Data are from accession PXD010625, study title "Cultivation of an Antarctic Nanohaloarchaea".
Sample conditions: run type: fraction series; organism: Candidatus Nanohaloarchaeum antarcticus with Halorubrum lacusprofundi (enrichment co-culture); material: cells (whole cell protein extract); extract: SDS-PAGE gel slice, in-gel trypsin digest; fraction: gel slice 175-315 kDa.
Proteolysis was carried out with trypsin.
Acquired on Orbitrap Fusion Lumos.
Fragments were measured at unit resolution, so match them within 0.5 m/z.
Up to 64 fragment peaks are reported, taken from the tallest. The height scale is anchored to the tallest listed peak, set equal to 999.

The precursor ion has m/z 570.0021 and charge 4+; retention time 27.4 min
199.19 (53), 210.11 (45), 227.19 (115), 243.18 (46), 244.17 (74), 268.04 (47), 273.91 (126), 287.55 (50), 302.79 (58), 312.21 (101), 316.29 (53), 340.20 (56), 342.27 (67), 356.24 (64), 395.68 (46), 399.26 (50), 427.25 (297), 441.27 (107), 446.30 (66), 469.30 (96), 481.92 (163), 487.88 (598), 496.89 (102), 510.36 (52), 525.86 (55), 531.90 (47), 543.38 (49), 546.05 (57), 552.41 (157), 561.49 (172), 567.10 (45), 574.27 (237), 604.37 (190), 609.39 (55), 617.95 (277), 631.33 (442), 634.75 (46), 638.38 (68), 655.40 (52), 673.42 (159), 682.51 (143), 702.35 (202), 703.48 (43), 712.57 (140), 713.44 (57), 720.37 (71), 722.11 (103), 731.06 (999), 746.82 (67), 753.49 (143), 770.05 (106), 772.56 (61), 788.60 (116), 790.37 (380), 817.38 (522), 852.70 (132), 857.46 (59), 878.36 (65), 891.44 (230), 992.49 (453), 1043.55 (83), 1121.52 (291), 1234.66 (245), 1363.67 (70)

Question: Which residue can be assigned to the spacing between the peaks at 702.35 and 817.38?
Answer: Observed difference: 115.03. Matching residue: aspartate (D). Residue mass: 115.03.

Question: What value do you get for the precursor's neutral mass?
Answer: Applying (m/z − 1.00728) × 4 yields 2275.979 Da.

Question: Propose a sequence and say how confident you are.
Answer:
- HAM[+15.9949]AFGADPELETTGEYEHR	0.99

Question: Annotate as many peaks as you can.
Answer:
y4++ 302.79
y2+ 312.21
b6++ 316.29
b3+ 356.24
y6++ 395.68
a4+ 399.26
b4+ 427.25
y3+ 441.27
y7++ 446.30
y12+++ 487.88
y8++ 496.89
y9++ 561.49
b5+ 574.27
y4+ 604.37
y10++ or y16+++ 617.95
b6+ 631.33
y11-H2O++ 673.42
y11++ 682.51
b7+ 702.35
b7+ isotope 703.48
y12-H2O++ 722.11
y12++ 731.06
y13++ 788.60
y6+ 790.37
b8+ 817.38
y15++ 852.70
y7+ 891.44
y8+ 992.49
b10+ 1043.55
y9+ 1121.52
y10+ 1234.66
y11+ 1363.67

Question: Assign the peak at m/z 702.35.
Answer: That's b7+ at m/z 702.35, in other words the first 7 residues (HAMAFGA), charge 1+.

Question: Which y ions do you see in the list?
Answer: y2, y3, y4, y6, y7, y8, y9, y10, y11, y12, y13 and y15.

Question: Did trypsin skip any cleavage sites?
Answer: No missed sites.